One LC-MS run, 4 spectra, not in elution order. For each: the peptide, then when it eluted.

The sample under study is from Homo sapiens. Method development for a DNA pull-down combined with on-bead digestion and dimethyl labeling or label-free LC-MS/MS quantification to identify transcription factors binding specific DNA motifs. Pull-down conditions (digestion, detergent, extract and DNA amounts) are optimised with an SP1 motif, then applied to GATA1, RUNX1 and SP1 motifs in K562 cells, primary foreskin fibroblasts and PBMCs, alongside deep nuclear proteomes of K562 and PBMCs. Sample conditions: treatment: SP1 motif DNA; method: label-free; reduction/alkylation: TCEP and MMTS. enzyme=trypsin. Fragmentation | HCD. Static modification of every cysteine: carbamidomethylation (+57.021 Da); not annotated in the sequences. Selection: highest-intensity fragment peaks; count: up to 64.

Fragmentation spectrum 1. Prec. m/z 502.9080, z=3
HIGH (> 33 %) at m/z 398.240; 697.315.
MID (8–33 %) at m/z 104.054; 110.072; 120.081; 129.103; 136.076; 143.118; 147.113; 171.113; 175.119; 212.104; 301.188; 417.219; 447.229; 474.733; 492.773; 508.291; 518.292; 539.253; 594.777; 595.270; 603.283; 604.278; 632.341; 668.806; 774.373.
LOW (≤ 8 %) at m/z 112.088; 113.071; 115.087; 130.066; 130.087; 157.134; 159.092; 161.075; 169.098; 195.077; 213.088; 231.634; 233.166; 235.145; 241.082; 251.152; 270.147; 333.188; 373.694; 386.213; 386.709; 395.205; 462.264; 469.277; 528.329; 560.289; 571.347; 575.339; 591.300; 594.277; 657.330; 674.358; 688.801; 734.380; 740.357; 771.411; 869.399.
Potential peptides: {"LGMQEDLEEMRR": 0.99}
Fragment assignments:
* 697.32 = y11(2+)
* 417.22 = y6(2+)
* 175.12 = y1
* 539.25 = y8(2+)
* 104.05 = immonium M
* 668.81 = y10(2+)
* 603.28 = y9(2+)
* 171.11 = b2
* 143.12 = a2
* 474.73 = y7(2+)
* 594.28 = y9-H2O(2+)
* 462.26 = y3
* 231.63 = y3(2+)
* 688.80 = y11-NH3(2+)
* 112.09 = immonium R-NH3
* 591.30 = y4
Retention time: 56.5 min

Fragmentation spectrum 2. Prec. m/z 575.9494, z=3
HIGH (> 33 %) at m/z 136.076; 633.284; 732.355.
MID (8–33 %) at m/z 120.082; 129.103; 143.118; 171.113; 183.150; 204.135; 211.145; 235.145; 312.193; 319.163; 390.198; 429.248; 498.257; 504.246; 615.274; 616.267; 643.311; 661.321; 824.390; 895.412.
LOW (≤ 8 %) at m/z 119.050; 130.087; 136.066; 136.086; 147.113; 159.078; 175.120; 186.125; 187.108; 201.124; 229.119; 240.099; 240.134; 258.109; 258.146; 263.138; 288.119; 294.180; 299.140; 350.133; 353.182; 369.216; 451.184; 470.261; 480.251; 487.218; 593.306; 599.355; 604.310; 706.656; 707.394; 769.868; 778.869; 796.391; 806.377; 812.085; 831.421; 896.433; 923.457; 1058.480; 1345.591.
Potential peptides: {"GLPLTGEYYVENADGK": 0.99}
Fragment assignments:
* 136.08 = immonium Y
* 633.28 = y6
* 732.36 = y7
* 143.12 = a2
* 661.32 = int(PLTGEY)
* 504.25 = y5
* 498.26 = int(PLTGE)
* 204.14 = y2
* 183.15 = int(LP-CO)
* 895.41 = y8
* 319.16 = y3
* 129.10 = y1-H2O
* 615.27 = y6-H2O
* 211.15 = int(LP)
* 390.20 = y4
* 312.19 = int(PLT)
* 171.11 = b2
* 616.27 = y6-NH3
* 235.15 = int(YV-CO)
* 147.11 = y1
* 201.12 = int(VE-CO)
* 130.09 = y1-NH3
* 1345.59 = y12
* 487.22 = y5-NH3
* 451.18 = int(TGEY)
* 831.42 = b8
* 369.22 = int(PLTG)
* 1058.48 = y9
* 294.18 = int(PLT-H2O)
* 229.12 = int(VE)
* 350.13 = int(GEY)
* 187.11 = y2-NH3
* 186.13 = y2-H2O
* 159.08 = int(TG)
* 263.14 = int(YV)
* 288.12 = int(TGE)
Retention time: 76.5 min

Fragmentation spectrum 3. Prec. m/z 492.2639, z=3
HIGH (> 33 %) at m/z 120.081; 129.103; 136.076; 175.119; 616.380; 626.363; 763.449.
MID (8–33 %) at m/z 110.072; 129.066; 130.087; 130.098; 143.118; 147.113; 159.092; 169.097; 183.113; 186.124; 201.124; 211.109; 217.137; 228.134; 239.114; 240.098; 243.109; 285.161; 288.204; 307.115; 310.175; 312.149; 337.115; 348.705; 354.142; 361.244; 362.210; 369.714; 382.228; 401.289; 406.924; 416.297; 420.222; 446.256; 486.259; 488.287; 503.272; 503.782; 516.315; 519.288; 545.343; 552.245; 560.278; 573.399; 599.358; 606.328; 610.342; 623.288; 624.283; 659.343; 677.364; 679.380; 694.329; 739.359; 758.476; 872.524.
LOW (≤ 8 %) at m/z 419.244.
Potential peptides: {"QQNVNGAFAELRK": 0.99}
Fragment assignments:
* 120.08 = immonium F
* 616.38 = y5
* 763.45 = y6
* 129.10 = y1-H2O
* 240.10 = b2-NH3
* 416.30 = y3
* 147.11 = y1
* 545.34 = y4
* 623.29 = b6-H2O
* 382.23 = y6(2+)
* 130.09 = y1-NH3
* 354.14 = b3-NH3
* 446.26 = y8(2+)
* 486.26 = prec-H2O(3+)
* 243.11 = int(NGA)
* 599.36 = y5-NH3
* 694.33 = b7-H2O
* 239.11 = b2-H2O
Retention time: 47.5 min

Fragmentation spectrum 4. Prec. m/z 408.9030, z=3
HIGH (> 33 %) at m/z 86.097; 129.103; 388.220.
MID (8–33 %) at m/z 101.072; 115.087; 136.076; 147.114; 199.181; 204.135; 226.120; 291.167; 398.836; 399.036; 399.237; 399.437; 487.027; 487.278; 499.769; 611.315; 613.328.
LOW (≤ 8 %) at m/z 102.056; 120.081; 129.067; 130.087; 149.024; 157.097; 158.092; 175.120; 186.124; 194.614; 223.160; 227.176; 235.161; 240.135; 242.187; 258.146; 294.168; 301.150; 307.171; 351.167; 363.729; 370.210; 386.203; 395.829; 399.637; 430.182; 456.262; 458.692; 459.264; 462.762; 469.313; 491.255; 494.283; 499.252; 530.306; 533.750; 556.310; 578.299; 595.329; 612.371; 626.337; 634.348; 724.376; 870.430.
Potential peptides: {"IIKEQPQPSGK": 0.99}
Fragment assignments:
* 86.10 = immonium L/I
* 388.22 = y4
* 129.10 = y1-H2O
* 199.18 = a2
* 499.77 = y9(2+)
* 291.17 = y3
* 204.14 = y2
* 613.33 = y6
* 147.11 = y1
* 226.12 = int(QP)
* 101.07 = immonium Q
* 102.06 = immonium E
* 870.43 = y8
* 227.18 = b2
* 556.31 = y10(2+)
* 491.26 = y9-NH3(2+)
* 370.21 = y4-H2O
* 612.37 = b5
* 459.26 = b8-NH3(2+)
* 130.09 = y1-NH3
* 242.19 = int(IK)
* 386.20 = int(KEQ)
* 307.17 = y6(2+)
* 186.12 = y2-H2O
* 499.25 = y5-NH3
* 240.14 = int(KE-H2O)
* 194.61 = y4(2+)
* 258.15 = int(KE)
* 595.33 = y6-H2O
Retention time: 13.4 min